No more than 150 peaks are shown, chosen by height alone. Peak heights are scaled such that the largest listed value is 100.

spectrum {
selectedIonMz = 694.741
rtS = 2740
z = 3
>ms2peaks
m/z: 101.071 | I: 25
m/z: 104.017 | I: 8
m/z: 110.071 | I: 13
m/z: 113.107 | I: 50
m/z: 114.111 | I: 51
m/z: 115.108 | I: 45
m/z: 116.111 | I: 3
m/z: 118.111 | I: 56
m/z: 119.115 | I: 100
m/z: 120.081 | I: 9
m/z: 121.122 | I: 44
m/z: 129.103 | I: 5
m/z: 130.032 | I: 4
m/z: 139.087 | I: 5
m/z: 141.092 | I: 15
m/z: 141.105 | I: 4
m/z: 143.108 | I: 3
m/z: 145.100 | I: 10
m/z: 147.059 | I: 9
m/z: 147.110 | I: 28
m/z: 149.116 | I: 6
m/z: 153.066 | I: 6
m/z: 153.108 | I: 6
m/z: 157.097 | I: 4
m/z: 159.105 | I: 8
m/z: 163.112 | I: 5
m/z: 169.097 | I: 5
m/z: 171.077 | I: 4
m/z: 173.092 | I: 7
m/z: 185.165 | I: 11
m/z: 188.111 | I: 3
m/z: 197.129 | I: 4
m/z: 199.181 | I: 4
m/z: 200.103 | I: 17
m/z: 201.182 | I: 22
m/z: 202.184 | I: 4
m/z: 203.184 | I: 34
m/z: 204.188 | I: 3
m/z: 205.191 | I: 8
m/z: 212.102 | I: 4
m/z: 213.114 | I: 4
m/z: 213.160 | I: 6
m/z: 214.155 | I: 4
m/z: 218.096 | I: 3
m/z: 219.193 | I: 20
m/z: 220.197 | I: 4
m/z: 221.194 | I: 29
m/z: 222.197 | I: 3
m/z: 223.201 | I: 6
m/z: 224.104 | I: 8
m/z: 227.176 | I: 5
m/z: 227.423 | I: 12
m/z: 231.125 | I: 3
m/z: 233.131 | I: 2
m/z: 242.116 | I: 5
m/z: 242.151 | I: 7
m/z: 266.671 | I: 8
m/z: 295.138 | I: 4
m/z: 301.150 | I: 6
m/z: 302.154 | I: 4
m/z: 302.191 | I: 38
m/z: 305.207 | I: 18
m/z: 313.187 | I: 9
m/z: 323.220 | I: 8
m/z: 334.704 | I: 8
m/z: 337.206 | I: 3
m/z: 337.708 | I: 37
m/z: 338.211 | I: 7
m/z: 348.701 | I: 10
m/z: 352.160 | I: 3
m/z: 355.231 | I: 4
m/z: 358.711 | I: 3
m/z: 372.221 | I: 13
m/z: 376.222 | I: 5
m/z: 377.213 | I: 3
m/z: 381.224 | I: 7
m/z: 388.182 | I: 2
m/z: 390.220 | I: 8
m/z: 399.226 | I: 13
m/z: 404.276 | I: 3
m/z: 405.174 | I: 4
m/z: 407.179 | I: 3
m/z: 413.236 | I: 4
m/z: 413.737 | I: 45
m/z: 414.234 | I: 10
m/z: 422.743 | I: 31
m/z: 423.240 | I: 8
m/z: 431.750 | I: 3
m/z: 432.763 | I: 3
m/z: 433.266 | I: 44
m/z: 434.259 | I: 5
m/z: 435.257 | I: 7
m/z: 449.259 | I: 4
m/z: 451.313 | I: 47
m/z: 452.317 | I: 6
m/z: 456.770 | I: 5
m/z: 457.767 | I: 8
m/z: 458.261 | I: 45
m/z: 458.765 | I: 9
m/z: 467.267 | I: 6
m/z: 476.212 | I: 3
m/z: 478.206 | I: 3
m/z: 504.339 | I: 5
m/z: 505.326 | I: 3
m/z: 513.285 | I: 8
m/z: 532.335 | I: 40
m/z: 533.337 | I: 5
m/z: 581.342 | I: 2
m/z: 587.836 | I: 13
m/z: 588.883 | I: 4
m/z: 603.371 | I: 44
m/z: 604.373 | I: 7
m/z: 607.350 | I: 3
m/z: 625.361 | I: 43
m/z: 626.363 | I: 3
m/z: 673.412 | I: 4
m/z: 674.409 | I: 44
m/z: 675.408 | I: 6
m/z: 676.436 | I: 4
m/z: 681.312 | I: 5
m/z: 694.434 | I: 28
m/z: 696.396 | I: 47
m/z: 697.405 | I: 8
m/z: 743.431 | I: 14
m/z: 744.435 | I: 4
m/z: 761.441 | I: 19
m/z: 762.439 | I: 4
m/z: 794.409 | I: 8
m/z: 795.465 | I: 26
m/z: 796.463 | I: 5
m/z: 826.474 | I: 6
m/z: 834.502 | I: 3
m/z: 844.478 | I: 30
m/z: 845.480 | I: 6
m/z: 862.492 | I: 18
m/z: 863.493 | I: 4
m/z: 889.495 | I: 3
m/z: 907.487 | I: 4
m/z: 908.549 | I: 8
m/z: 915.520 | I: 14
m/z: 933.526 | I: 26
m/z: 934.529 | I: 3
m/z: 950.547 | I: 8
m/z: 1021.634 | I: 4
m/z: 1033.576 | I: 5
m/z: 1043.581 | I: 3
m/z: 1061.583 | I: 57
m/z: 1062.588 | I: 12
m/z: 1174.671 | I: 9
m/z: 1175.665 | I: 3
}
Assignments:
- 451.31: y1 +K[iTRAQ8plex]
- 625.36: y2 +C[Propionamide]
- 313.19: y2(2+)
- 696.40: y3 +A
- 348.70: y3(2+)
- 795.47: y4 +V
- 908.55: y5 +L
- 1021.63: y6 +L
- 433.27: b1 +[iTRAQ8plex]-Q
- 532.34: b2 +V
- 603.37: b3 +A
- 674.41: b4 +A
- 761.44: b5 +S
- 862.49: b6 +T
- 933.53: b7 +A
- 1061.58: b8 +Q
- 1174.67: b9 +L
- 607.35: y2-H2O
- 743.43: b5-H2O
- 844.48: b6-H2O
- 915.52: b7-H2O
- 1043.58: b8-H2O
- 504.34: a2
- 173.09: int(TA)
- 185.17: int(LV-CO)
- 199.18: int(LL-CO)
- 200.10: int(AQ)
- 213.16: int(LV)
- 227.18: int(LL)
- 301.15: int(TAQ)
- 355.23: int(QLL)
- 388.18: int(STAQ)
- 414.23: int(TAQL)
- 101.07: immonium Q
- 113.11: tag reporter
- 114.11: tag reporter
- 115.11: tag reporter
- 116.11: tag reporter
- 118.11: tag reporter
- 119.12: tag reporter
- 121.12: tag reporter
- 452.32: y1 13C
- 533.34: b2 13C
- 604.37: b3 13C
- 626.36: y2 13C
- 675.41: b4 13C
- 697.41: y3 13C
- 744.44: b5-H2O 13C
- 762.44: b5 13C
- 796.46: y4 13C
- 845.48: b6-H2O 13C
- 863.49: b6 13C
- 934.53: b7 13C
- 1062.59: b8 13C
- 1175.67: b9 13C
Match: [iTRAQ8plex]-QVAASTAQLLVAC[Propionamide]K[iTRAQ8plex]
How sure: 90%
PTMs: an iTRAQ 8-plex tag on the N-terminus, propionamide on C13 and an iTRAQ 8-plex tag on K14
Order not shown by the fragments: none

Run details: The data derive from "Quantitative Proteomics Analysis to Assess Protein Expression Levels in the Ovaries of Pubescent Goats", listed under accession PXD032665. The sample originates from Capra hircus. Sample conditions: strain: Anhui white goat; material: ovary; itraq mix: prepubertal and pubertal ovaries. enzyme=trypsin. Measured on Q Exactive HF.